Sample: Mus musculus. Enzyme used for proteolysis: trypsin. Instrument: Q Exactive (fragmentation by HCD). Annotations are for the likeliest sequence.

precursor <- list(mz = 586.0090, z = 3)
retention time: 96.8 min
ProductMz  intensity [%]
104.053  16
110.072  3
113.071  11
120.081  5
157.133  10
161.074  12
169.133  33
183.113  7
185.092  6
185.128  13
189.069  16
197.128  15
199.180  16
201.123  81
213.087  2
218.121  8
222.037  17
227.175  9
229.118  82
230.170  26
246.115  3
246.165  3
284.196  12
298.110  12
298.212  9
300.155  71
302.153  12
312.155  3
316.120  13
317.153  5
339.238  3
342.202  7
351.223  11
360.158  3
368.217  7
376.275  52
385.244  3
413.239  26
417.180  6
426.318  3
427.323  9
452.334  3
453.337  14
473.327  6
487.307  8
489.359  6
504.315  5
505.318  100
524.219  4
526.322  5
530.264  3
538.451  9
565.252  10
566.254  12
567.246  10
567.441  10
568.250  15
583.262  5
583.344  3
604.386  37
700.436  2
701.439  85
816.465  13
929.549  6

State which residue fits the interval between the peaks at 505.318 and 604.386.
The observed gap, 99.068, agrees with the residue mass of valine (V), 99.068.

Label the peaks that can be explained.
y2+ = 505.318, y4+ = 701.439, b2+ = 229.118, a2+ = 201.123, b3+ = 300.155, y1+ = 376.275, y3+ = 604.386, internal PV-CO = 169.133, intact tag = 230.170, b4+ = 413.239, internal IL-CO = 199.180, immonium M = 104.053, internal GM = 189.069, internal PV = 197.128, internal LA = 185.128, y5+ = 816.465, internal LGM = 302.153, internal GM-CO = 161.074, internal LLG = 284.196, y4++ = 351.223, internal LA-CO = 157.133, internal IL = 227.175, internal LAI = 298.212, y2-H2O+ = 487.307, internal GMLD = 417.180, internal DP-CO = 185.092, y6+ = 929.549, b5+ = 526.322, internal MLD = 360.158, internal DPV = 312.155, a4+ = 385.244, internal DP = 213.087

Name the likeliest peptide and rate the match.
DLAILLGMLDPVEK(tmt) - confident

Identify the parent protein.
Peroxiredoxin-6 (Prdx6, O08709), residues 109 to 122.

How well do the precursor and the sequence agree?
A theoretical m/z of 586.0091 puts the error at -0.2 ppm.

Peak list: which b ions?
b2, b3, b4 and b5.

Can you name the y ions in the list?
y1, y2, y3, y4, y5 and y6.